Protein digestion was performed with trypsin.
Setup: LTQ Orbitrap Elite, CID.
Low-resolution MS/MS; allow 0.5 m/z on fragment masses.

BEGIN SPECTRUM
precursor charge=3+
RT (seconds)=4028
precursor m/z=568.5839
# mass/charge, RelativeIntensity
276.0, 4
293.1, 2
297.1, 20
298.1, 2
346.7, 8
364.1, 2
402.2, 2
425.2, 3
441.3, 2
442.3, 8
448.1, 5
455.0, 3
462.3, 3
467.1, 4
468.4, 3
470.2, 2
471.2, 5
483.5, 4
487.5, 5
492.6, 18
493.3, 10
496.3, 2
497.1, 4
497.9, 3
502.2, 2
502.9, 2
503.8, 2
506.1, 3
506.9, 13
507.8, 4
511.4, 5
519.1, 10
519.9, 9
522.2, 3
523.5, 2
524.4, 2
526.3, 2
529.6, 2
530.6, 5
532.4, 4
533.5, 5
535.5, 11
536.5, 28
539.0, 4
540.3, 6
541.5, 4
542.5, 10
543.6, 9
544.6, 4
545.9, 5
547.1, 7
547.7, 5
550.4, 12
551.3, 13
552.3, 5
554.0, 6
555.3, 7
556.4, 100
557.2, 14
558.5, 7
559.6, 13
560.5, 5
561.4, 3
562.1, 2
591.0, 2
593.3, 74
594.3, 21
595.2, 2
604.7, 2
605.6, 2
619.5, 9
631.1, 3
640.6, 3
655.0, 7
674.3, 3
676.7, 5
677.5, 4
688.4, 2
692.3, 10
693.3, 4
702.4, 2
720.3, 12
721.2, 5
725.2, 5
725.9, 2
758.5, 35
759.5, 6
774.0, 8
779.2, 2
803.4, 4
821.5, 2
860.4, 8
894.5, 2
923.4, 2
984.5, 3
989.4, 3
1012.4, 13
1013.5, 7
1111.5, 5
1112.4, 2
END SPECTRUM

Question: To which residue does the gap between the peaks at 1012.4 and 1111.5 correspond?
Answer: The spacing comes out at 99.1. That corresponds to valine (V), residue mass 99.1.

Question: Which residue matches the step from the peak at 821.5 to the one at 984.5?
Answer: The gap comes to 163.0. The residue that fits is tyrosine (Y), residue mass 163.1.

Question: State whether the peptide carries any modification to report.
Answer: The answer is yes: phosphorylation on T13.

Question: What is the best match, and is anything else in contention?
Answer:
1) GMYDGPVYEVPAT[Phospho]PK (very high, 99%)

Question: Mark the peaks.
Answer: y3 +T[Phospho]PK at 425.2, y5 +PA at 593.3, y5 2+ at 297.1, y6 +V at 692.3, y6 2+ at 346.7, y7 +E at 821.5, y8 +Y at 984.5, y8 2+ at 492.6, y9 2+ +V at 542.5, y11 2+ +GP at 619.5, y13 2+ +YD at 758.5, b4 at 467.1, b7 +GPV at 720.3, b8 2+ +Y at 442.3, b9 +E at 1012.4, b9 2+ at 506.9, b10 +V at 1111.5, b10 2+ at 556.4, y5 isotope at 594.3, y6 isotope at 693.3, b7 isotope at 721.2, b9 isotope at 1013.5, b10 isotope at 1112.4